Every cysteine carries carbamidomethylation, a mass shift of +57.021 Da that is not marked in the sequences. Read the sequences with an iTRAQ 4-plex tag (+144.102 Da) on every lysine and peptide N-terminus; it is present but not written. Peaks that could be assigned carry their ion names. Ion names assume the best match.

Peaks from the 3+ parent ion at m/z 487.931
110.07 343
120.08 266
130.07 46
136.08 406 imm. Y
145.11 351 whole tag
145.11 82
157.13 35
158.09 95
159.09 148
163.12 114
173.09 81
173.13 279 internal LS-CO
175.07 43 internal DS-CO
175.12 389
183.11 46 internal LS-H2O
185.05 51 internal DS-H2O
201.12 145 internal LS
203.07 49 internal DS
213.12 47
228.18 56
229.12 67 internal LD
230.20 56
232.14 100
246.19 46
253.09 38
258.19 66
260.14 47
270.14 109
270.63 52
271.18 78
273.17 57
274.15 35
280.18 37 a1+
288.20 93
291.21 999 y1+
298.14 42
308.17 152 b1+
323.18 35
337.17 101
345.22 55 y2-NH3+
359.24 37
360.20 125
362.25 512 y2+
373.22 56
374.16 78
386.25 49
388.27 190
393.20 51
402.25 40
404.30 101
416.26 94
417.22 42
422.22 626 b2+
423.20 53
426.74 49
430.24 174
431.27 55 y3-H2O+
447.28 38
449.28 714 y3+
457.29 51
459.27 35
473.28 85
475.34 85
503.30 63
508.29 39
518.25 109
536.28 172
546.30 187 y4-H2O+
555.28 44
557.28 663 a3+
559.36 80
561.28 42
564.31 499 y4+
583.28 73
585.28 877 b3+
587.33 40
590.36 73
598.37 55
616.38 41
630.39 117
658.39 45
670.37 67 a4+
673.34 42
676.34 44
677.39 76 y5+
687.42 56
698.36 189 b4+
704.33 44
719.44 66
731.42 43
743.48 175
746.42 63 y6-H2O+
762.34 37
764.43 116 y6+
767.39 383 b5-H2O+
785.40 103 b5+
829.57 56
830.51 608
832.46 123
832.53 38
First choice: YNYLSLDSAK, probability 99%
Chemical formula: C61[13C]6H104N14[15N]2O20
Monoisotopic mass: 1460.7755 Da
Matched intensity: 55%
Bonds covered: 9 of 9
Protein's organism: Mus musculus
Measured neutral mass: 1460.771 Da

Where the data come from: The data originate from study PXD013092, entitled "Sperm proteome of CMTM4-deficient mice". This one is from Mus musculus. Sample details: material: sperm; itraq mix: Cmtm4 knockout and wild type. Proteolysis: trypsin. Measured on Q Exactive.